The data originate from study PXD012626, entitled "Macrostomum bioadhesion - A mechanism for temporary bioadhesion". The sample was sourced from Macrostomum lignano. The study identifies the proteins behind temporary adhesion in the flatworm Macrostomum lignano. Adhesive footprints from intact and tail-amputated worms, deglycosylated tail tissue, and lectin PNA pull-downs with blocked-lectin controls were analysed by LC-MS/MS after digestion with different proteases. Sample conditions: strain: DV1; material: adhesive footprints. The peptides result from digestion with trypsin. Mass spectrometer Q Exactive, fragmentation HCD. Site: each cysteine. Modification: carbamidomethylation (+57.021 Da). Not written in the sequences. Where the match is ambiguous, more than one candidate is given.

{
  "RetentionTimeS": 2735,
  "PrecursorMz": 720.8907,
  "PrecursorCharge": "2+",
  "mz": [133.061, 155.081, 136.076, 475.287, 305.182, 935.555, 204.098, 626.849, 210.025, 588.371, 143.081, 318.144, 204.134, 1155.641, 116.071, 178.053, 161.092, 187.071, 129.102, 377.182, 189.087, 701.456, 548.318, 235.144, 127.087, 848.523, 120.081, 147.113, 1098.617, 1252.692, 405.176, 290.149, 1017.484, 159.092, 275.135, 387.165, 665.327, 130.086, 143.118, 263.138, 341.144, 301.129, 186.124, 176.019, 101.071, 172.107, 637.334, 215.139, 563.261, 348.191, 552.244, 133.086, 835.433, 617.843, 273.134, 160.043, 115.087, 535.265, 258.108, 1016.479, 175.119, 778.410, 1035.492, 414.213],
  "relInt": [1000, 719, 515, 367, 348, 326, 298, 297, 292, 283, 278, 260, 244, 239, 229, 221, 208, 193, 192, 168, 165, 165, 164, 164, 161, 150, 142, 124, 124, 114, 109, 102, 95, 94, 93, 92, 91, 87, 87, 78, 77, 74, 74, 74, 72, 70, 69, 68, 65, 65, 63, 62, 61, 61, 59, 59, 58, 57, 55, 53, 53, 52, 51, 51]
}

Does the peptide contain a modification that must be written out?
No modifications to list.

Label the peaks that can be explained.
120.08 -> imm(F); 129.10 -> y1-H2O+; 130.09 -> y1-NH3+; 136.08 -> imm(Y); 147.11 -> y1+; 161.09 -> a2+; 186.12 -> y2-H2O+; 189.09 -> b2+; 204.13 -> y2+; 305.18 -> y3+; 318.14 -> int PGY; 348.19 -> int SFL; 405.18 -> int PGYS; 475.29 -> y5+; 552.24 -> int PGYSF; 588.37 -> y6+; 617.84 -> y12-H2O++; 626.85 -> y12++; 665.33 -> int PGYSFL; 701.46 -> y7+; 848.52 -> y8+; 935.56 -> y9+; 1098.62 -> y10+; 1155.64 -> y11+; 1252.69 -> y12+

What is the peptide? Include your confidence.
STPGYSFLLGLTGK (99%)

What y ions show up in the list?
y1, y2, y3, y5, y6, y7, y8, y9, y10, y11 and y12.

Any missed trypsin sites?
None present.

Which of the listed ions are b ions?
b2.

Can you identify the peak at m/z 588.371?
What appears at m/z 588.371 is y6+, namely the last 6 residues (LGLTGK), charge 1+.